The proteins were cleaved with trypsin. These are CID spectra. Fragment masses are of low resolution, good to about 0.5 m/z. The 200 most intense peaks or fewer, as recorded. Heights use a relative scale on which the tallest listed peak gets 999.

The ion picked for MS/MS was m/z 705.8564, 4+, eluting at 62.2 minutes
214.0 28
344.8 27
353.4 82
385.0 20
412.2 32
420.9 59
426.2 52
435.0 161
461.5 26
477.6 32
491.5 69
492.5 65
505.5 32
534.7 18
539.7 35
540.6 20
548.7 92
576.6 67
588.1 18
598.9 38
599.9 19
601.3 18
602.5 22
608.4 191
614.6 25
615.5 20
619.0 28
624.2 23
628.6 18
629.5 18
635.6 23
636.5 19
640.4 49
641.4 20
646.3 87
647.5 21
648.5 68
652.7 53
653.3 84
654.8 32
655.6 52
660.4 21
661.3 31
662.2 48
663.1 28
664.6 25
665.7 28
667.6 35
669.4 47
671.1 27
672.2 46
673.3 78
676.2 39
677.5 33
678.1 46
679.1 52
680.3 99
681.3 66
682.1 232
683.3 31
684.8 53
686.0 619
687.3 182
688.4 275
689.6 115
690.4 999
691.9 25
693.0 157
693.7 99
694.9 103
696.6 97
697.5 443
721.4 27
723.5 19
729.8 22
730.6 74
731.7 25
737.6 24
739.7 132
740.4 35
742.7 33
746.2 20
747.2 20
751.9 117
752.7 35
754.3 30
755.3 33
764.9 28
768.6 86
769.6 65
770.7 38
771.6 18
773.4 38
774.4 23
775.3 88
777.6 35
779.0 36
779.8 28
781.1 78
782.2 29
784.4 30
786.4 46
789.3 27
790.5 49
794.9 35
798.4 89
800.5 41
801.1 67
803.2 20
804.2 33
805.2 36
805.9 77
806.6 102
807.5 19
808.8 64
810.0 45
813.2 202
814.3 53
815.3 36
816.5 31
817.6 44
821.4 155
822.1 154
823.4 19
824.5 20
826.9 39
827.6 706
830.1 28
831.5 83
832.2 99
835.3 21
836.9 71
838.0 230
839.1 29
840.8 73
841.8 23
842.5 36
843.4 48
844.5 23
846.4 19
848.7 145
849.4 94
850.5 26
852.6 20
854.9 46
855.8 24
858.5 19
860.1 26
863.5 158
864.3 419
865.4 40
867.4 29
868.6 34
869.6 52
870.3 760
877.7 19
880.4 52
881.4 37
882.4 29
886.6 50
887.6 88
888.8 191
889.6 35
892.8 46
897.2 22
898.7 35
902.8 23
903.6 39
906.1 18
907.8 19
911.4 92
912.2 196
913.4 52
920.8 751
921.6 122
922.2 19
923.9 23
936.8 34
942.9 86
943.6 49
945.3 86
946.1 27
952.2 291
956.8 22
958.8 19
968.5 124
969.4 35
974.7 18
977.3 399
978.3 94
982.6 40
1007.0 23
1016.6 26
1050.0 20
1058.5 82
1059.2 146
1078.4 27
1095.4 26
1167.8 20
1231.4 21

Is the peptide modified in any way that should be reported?
Yes; oxidation on M11.

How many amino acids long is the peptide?
It has 23 residues.

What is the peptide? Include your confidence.
NVKPEHYLNTM(+15.99)DFLQAIRETQEK
P(correct): 99%

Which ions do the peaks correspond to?
b6++ at 353.4, b7++ at 435.0, y11++ at 682.1, b6-H2O at 687.3, b6-NH3 at 688.4, y12++ at 739.7, y18+++ at 751.9, y6 at 790.5, b20+++ at 806.6, y13++ at 813.2, b21+++ at 849.4, y14++ at 863.5, y15++ at 920.8, y16++ at 977.3, y17++ at 1058.5

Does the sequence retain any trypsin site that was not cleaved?
Missed sites: 1, after R18.

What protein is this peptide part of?
Isocitrate dehydrogenase [NADP] (Q5QGY7), residues 426 to 448 (other genes whose proteins hold it: 10).